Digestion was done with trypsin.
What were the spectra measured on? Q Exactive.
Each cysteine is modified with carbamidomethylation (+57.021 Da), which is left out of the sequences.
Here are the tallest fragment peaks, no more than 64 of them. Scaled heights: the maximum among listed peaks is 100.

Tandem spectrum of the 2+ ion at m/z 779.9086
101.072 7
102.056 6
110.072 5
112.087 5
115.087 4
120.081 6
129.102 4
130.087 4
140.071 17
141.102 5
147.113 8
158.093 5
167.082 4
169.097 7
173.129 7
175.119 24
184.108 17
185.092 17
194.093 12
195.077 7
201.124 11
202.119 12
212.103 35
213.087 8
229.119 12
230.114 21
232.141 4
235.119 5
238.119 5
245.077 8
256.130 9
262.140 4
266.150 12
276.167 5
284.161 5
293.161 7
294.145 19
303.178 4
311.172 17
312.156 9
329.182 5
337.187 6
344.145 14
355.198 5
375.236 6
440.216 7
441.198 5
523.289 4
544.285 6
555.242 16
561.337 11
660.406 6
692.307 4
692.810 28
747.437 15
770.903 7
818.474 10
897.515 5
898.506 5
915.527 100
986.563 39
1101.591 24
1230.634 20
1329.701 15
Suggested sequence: QTVEDAPASVSVVTR
Probability correct: 0.99
Close rivals: nothing close
Chemical formula: C65H111N19O25
Calculated monoisotopic mass: 1557.7999 Da
Error: +1.8 ppm
Bonds covered: 12 of 14
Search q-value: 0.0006
Measured neutral mass: 1557.803 Da
Ion assignments: 101.07 a1+ | 102.06 Imm-E | 112.09 Imm-R-NH3 | 141.10 int. AP-CO | 158.09 y1-NH3+ | 169.10 int. AP | 173.13 int. TV-CO | 175.12 y1+ | 201.12 int. TV | 202.12 a2+ | 212.10 b2-H2O+ | 213.09 b2-NH3+ | 229.12 int. VE | 230.11 b2+ | 238.12 int. PAS-H2O | 245.08 int. ED | 256.13 int. PAS | 276.17 y2+ | 311.17 b3-H2O+ | 312.16 b3-NH3+ | 329.18 b3+ | 344.15 int. VED | 355.20 int. PASV | 375.24 y3+ | 440.22 b4-H2O+ | 441.20 b4-NH3+ | 555.24 b5-H2O+ | 561.34 y5+ | 660.41 y6+ | 747.44 y7+ | 770.90 precursor-H2O++ | 818.47 y8+ | 897.52 y9-H2O+ | 898.51 y9-NH3+ | 915.53 y9+ | 986.56 y10+ | 1101.59 y11+ | 1230.63 y12+ | 1329.70 y13+